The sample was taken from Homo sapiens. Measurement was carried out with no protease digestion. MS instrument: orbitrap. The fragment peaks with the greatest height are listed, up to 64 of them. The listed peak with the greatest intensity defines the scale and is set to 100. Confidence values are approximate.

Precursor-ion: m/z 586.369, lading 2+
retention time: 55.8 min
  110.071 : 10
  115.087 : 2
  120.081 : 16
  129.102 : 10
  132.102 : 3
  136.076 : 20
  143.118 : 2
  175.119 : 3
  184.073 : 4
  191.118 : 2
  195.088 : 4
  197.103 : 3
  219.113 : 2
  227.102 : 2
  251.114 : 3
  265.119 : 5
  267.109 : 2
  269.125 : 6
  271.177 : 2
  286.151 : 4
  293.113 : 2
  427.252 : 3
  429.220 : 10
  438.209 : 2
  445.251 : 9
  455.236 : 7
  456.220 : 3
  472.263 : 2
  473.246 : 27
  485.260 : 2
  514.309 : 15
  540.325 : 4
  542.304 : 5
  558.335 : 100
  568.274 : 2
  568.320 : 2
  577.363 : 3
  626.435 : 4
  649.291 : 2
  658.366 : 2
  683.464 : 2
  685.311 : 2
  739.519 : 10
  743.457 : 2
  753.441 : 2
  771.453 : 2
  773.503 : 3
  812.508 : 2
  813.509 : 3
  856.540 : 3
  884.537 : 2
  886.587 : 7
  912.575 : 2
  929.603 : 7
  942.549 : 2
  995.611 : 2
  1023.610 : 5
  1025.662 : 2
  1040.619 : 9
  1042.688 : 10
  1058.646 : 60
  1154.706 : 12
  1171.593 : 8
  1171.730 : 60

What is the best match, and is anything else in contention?
ERFPKLLRL
ID confidence: secure

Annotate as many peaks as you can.
132.102 -> y1, 739.519 -> y6, 886.587 -> y7, 1042.688 -> y8, 286.151 -> b2, 658.366 -> b5, 771.453 -> b6, 884.537 -> b7, 271.177 -> y2-NH3, 1025.662 -> y8-NH3, 269.125 -> b2-NH3, 753.441 -> b6-H2O, 1023.610 -> b8-NH3, 743.457 -> a6, 856.540 -> a7, 577.363 -> p-H2O++, 1171.730 -> p, 120.081 -> F immonium